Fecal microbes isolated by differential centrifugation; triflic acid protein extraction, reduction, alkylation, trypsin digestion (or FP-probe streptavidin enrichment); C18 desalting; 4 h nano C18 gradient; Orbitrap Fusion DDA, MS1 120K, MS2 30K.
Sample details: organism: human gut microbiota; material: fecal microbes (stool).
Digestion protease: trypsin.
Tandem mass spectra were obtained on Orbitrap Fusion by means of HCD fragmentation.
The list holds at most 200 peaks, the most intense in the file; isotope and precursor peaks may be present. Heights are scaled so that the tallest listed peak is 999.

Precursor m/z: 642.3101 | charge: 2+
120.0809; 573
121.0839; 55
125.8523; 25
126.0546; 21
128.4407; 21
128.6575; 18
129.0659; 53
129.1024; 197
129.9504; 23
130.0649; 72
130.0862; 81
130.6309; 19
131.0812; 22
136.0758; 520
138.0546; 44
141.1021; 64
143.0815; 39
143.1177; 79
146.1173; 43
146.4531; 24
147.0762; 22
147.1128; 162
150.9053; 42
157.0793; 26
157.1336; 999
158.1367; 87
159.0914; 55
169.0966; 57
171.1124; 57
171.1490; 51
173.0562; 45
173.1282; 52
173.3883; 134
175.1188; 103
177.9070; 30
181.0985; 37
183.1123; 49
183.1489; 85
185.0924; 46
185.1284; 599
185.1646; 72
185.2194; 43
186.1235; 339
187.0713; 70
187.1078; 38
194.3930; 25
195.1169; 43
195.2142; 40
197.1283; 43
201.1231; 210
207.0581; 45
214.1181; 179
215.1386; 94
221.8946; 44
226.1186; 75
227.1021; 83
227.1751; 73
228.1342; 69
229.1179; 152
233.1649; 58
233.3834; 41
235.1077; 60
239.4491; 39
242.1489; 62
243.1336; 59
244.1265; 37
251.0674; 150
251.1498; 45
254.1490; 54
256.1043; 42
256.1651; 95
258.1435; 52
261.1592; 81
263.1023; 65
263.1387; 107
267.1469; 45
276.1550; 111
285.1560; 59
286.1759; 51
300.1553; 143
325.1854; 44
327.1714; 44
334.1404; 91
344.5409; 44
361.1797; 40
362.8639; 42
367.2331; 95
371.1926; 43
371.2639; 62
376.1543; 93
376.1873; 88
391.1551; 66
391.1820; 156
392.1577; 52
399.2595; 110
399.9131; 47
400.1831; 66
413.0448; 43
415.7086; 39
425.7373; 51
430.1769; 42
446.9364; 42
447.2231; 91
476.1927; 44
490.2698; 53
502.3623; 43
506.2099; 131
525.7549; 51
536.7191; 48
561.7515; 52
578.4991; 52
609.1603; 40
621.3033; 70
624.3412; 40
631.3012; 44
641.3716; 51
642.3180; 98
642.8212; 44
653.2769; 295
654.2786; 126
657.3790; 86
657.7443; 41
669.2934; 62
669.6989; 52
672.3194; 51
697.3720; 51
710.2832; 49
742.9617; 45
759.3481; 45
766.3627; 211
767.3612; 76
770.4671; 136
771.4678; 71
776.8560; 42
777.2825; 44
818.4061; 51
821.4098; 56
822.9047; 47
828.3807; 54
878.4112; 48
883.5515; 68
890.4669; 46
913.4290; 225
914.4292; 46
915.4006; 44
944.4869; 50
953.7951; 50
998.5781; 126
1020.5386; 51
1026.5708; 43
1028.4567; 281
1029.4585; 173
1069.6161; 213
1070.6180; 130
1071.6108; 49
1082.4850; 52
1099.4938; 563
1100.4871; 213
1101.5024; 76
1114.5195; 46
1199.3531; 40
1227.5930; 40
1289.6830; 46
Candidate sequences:
  ALADFLFDDEK (0.99)
Mods: none; Monoisotopic mass: 1282.6081 Da; Mass error: -1.9 ppm; Bonds covered: 9 of 10; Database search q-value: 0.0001; Neutral mass: 1282.606 Da; Order not fixed by the main ion series: A1-L2
Interpreted peaks: 157.1336 a2; 185.1284 b2; 120.0809 imm F; 1099.4938 y9; 653.2769 y5; 1028.4567 y8; 913.4290 y7; 766.3627 y6; 129.1024 y1-18; 1029.4585 y8+i; 147.1128 y1; 391.1820 y3; 300.1553 internal LAD; 506.2099 y4; 654.2786 y5+i; 276.1550 y2; 256.1651 b3; 334.1404 internal ADF; 447.2231 internal LADF; 376.1873 internal DFL; 158.1367 a2+i; 130.0862 y1-17; 767.3612 y6+i; 121.0839 imm F+i; 258.1435 y2-18; 914.4292 y7+i; 371.1926 b4